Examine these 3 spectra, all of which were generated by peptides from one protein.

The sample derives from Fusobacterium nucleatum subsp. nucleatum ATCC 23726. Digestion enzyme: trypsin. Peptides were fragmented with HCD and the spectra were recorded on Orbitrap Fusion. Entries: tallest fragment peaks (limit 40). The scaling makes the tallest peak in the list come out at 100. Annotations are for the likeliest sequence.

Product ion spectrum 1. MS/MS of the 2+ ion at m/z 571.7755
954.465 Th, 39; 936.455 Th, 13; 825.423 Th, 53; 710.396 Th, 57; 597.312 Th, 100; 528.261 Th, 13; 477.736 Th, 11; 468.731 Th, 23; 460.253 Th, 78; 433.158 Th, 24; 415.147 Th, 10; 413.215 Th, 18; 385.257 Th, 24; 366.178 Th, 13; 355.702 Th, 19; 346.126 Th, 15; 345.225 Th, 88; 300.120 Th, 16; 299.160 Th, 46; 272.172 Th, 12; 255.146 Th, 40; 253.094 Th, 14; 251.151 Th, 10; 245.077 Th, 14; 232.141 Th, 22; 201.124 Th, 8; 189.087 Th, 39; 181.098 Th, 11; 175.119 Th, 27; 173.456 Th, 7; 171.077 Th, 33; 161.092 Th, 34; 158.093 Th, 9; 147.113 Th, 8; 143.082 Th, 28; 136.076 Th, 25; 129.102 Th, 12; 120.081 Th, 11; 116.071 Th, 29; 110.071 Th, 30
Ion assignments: y1 +R = 175.119, y2 +G = 232.141, y3 +L = 345.225, y4 +D = 460.253, y5 +H = 597.312, y5++ = 299.160, y6 +L = 710.396, y6++ = 355.702, y7 +D = 825.423, y7++ = 413.215, y8 +E = 954.465, y8++ = 477.736, y9++ +T = 528.261, b2 +ST = 189.087, b4 +ED = 433.158, y1-NH3 = 158.093, y8-H2O = 936.455, y8-H2O++ = 468.731, b2-H2O = 171.077, b3-H2O = 300.120, b4-H2O = 415.147, a2 = 161.092, internal ED = 245.077, internal LH = 251.151, internal HD = 253.094, internal TED = 346.126, internal DLH = 366.178, H immonium = 110.071
Leading candidate: STEDLHDLGR
Probability correct: 99%

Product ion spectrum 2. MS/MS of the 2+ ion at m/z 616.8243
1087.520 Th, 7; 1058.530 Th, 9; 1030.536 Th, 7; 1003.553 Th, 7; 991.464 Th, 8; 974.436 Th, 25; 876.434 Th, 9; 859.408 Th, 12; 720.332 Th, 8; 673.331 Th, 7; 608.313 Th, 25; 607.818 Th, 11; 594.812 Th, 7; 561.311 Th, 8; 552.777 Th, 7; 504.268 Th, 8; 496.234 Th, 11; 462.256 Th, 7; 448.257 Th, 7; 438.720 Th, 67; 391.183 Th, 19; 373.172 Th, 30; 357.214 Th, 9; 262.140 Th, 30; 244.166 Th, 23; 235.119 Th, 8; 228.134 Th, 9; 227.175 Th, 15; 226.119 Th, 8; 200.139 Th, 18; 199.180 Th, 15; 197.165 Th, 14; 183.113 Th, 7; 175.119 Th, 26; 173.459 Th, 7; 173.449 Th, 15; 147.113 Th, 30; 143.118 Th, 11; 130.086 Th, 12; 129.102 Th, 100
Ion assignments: y1 +R = 175.119, y4 +TRE = 561.311, y6 +WE = 876.434, y6++ = 438.720, y7 +D = 991.464, y7++ = 496.234, y8++ +I = 552.777, b3 +KID = 357.214, b8 = 1058.530, y5-NH3 = 673.331, y6-NH3 = 859.408, y7-NH3 = 974.436, y8-NH3 = 1087.520, a8 = 1030.536, parent-H2O++ = 607.818, parent-NH3++ = 608.313
Leading candidate: KIDWETRER
Probability correct: 99%

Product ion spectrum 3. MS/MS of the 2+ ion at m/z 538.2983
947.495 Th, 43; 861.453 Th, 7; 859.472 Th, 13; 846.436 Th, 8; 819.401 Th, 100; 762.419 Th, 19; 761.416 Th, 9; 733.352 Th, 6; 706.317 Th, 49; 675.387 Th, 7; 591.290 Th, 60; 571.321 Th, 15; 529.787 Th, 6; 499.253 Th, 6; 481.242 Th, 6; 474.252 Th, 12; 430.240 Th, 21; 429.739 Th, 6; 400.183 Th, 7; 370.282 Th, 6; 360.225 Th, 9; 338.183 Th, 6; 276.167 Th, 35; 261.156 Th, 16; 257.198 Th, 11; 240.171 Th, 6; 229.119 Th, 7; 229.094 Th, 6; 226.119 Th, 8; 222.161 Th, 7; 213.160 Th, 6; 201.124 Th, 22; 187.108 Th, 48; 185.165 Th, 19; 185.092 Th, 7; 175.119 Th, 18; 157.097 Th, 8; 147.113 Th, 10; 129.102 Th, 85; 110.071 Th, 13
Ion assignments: y1 +R = 175.119, y2 +T = 276.167, y4 +WE = 591.290, y5 +D = 706.317, y6 +I = 819.401, y7 +K = 947.495, y7++ = 474.252, b2 +KK = 257.198, b3 +I = 370.282, b2-NH3 = 240.171, parent-NH3++ = 529.787, internal ID-CO = 201.124, internal ID = 229.119
Leading candidate: KKIDWETR
Probability correct: 99%

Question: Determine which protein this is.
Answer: N-acetyl sugar amidotransferase (HMPREF0397_1941, D5RFF6).

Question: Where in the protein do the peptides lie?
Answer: KKIDWETR (34-41), KIDWETRER (35-43), STEDLHDLGR (259-268).

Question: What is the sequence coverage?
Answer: That is 20 of 374 residues, so 5%.